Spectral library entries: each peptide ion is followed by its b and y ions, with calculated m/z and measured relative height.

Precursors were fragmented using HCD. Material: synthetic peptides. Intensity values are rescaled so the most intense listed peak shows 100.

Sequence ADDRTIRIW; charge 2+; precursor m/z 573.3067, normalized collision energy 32
187.071   1 "b2"
205.097   4 "y1"
302.098   1 "b3"
318.181   2 "y2"
414.720   7 "b7^2"
422.761   16 "y6^2"
458.199   1 "b4"
471.262   2 "b8^2"
474.282   2 "y3"
480.275   100 "y7^2"
537.788   1 "y8^2"
559.247   1 "b5"
587.366   2 "y4"
672.331   1 "b6"
688.414   5 "y5"

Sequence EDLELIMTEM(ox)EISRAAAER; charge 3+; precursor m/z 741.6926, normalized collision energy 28
175.119   5 "y1"
245.077   17 "b2"
358.161   13 "b3"
380.707   2 "y7^2"
437.249   2 "y8^2"
487.203   11 "b4"
501.770   2 "y9^2"
600.288   10 "b5"
639.809   5 "y11^2"
690.333   21 "y12^2"
713.372   6 "b6"
755.853   100 "y13^2"
812.395   78 "y14^2"
868.937   56 "y15^2"
924.940   5 "b16^2"
933.458   33 "y16^2"
990.000   9 "y17^2"
1047.514   2 "y18^2"

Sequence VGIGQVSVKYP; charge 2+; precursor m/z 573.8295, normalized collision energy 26
116.071   100 "y1"
279.134   39 "y2"
407.229   30 "y3"
516.298   13 "b10^2"
593.329   20 "y5"
692.398   13 "y6"
740.430   20 "b8"
868.525   31 "b9"
877.478   28 "y8"
1031.588   98 "b10"
1047.583   13 "y10"

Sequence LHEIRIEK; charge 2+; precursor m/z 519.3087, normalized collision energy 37
147.113   9 "y1"
251.150   64 "b2"
276.155   3 "y2"
325.193   3 "b5^2"
380.193   13 "b3"
381.735   1 "b6^2"
389.239   3 "y3"
394.237   1 "y6^2"
446.256   3 "b7^2"
462.767   100 "y7^2"
493.277   2 "b4"
545.341   6 "y4"
649.378   4 "b5"
658.425   39 "y5"
762.462   1 "b6"
787.467   87 "y6"
891.505   2 "b7"
924.526   7 "y7"

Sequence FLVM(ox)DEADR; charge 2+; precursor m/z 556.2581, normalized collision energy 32
175.119   56 "y1"
261.160   92 "b2"
360.228   7 "b3"
376.648   10 "y6^2"
426.182   33 "y7^2"
482.724   6 "y8^2"
490.226   33 "y4"
605.253   74 "y5"
752.288   87 "y6"
851.356   100 "y7"
964.440   19 "y8"

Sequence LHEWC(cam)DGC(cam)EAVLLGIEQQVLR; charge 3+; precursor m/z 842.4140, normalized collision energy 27
175.119   16 "y1"
251.150   4 "b2"
288.203   15 "y2"
322.198   1 "y5^2"
380.193   3 "b3"
386.719   1 "y6^2"
387.271   9 "y3"
443.261   2 "y7^2"
449.679   1 "b7^2"
471.772   1 "y8^2"
515.330   11 "y4"
528.314   9 "y9^2"
529.695   3 "b8^2"
566.272   3 "b4"
584.856   5 "y10^2"
594.216   16 "b9^2"
629.734   49 "b10^2"
634.390   1 "y11^2"
643.389   21 "y5"
679.269   36 "b11^2"
726.303   2 "b5"
735.811   16 "b12^2"
772.431   33 "y6"
792.353   3 "b13^2"
820.863   5 "b14^2"
841.330   4 "b6"
842.956   40 "y15^2"
885.515   18 "y7"
898.351   2 "b7"
942.537   100 "y8"
1055.621   26 "y9"
1058.382   2 "b8"
1069.985   1 "b18^2"
1119.520   1 "b19^2"
1168.705   15 "y10"
1187.424   4 "b9"
1258.462   17 "b10"
1267.773   3 "y11"
1338.810   1 "y12"
1357.530   17 "b11"
1470.614   8 "b12"
1583.698   2 "b13"
1640.720   2 "b14"

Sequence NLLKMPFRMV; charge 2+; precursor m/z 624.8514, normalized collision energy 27
118.086   6 "y1"
228.134   50 "b2"
341.218   47 "b3"
500.792   10 "b8^2"
511.288   27 "y8^2"
600.354   27 "b5"
649.349   90 "y5"
780.390   100 "y6"
908.484   89 "y7"
1021.569   37 "y8"

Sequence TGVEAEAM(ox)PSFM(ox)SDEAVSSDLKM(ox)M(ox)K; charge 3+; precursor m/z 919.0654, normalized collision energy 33
159.076   58 "b2"
258.145   87 "b3"
387.187   49 "b4"
441.184   37 "y3"
458.225   37 "b5"
486.230   17 "y8^2"
587.267   17 "b6"
658.304   39 "b7"
682.363   19 "y5"
805.340   18 "b8"
883.886   22 "y15^2"
884.422   34 "y7"
971.454   88 "y8"
975.928   100 "y17^2"
1070.522   31 "y9"
1141.559   19 "y10"

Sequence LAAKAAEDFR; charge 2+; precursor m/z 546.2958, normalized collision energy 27
175.119   3 "y1"
185.128   21 "b2"
256.166   7 "b3"
322.187   100 "y2"
384.261   8 "b4"
418.717   18 "y7^2"
437.214   5 "y3"
454.235   45 "y8^2"
455.298   15 "b5"
489.754   27 "y9^2"
526.335   6 "b6"
566.257   8 "y4"
637.294   29 "y5"
655.377   4 "b7"
708.331   69 "y6"
770.404   48 "b8"
836.426   14 "y7"
907.463   16 "y8"
978.500   2 "y9"

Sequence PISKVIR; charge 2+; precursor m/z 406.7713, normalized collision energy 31
175.119   100 "y1"
211.144   10 "b2"
288.203   6 "y2"
387.271   9 "y3"
515.366   8 "y4"
602.398   93 "y5"
715.482   26 "y6"

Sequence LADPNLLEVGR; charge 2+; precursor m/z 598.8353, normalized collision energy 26
175.119   1 "y1"
185.128   25 "b2"
232.140   8 "y2"
300.155   36 "b3"
331.209   8 "y3"
343.713   1 "y6^2"
397.208   1 "b4"
400.735   1 "y7^2"
449.261   100 "y8^2"
460.251   20 "y4"
506.775   43 "y9^2"
511.251   3 "b5"
542.293   2 "y10^2"
573.336   32 "y5"
624.335   8 "b6"
686.420   9 "y6"
737.419   3 "b7"
800.462   7 "y7"
866.462   2 "b8"
897.515   54 "y8"
965.530   1 "b9"
1012.542   29 "y9"
1083.579   8 "y10"

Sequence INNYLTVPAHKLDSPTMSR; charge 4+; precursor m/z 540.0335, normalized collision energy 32
175.119   10 "y1"
228.134   14 "b2"
296.150   6 "y5^2"
342.177   6 "b3"
391.201   4 "y10^3"
393.191   6 "y3"
447.231   29 "y12^3"
494.239   9 "y4"
505.241   10 "b4"
517.769   6 "y9^2"
586.298   30 "y10^2"
591.292   10 "y5"
621.817   8 "y11^2"
670.343   100 "y12^2"
678.324   20 "y6"
719.877   16 "y13^2"
770.401   20 "y14^2"
793.351   9 "y7"
826.943   18 "y15^2"
906.435   21 "y8"
908.475   7 "y16^2"
965.496   4 "y17^2"
1034.530   13 "y9"

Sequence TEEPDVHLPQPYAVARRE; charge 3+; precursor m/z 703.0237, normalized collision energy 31
231.098   63 "b2"
304.162   1 "y2"
315.688   1 "y5^2"
360.140   18 "b3"
460.263   1 "y3"
481.264   6 "y8^2"
545.294   2 "y9^2"
572.220   2 "b5"
593.820   95 "y10^2"
630.368   1 "y5"
650.362   50 "y11^2"
671.288   5 "b6"
701.405   1 "y6"
718.891   67 "y12^2"
768.426   41 "y13^2"
788.886   1 "b14^2"
808.347   5 "b7"
825.939   16 "y14^2"
874.466   100 "y15^2"
921.431   4 "b8"
938.987   17 "y16^2"
961.521   3 "y8"
1003.508   2 "y17^2"
1146.543   1 "b10"
1186.633   6 "y10"
1299.717   1 "y11"